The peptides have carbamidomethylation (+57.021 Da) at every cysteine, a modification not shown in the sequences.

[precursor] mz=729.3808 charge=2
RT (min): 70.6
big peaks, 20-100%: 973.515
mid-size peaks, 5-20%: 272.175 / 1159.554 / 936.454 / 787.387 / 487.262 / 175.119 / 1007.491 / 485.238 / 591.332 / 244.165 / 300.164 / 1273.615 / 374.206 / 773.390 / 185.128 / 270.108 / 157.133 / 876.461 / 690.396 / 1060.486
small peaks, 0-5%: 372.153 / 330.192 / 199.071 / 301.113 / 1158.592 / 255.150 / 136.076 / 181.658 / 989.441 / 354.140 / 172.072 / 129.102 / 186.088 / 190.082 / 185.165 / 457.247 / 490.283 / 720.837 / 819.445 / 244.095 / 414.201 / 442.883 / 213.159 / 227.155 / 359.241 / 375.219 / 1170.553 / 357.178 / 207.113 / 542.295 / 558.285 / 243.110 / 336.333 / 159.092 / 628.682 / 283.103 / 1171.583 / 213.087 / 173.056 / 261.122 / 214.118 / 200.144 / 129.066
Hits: {"IADGQPGEVTMALR": 0.90}
Chemical formula: C61H104N18O21S
Monoisotopic mass: 1456.7344 Da
Error: +8.7 ppm
Share of listed intensity explained: 54%
Bond coverage: 12 of 13
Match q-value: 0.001
From protein: Branched-chain-amino-acid aminotransferase (ilvE, P9WQ75)
Order taken from the database: I1-A2
Peak annotations: a2 at 157.133, internal-DG at 173.056, y1 at 175.119, b2 at 185.128, internal-GQ at 186.088, internal-ADG at 244.095, internal-DGQ at 301.113, b4 at 357.178, y3 at 359.241, internal-ADGQ at 372.153, b5 at 485.238, y9++ at 487.262, y4 at 490.283, y10-H2O++ at 542.295, y5 at 591.332, y6 at 690.396, y7 at 819.445, y8 at 876.461, y9 at 973.515, y11 at 1158.592, b12 at 1170.553, y12 at 1273.615

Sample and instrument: The specimen is from Mycobacterium tuberculosis H37Rv. Enzyme: trypsin. Which instrument? Orbitrap Eclipse.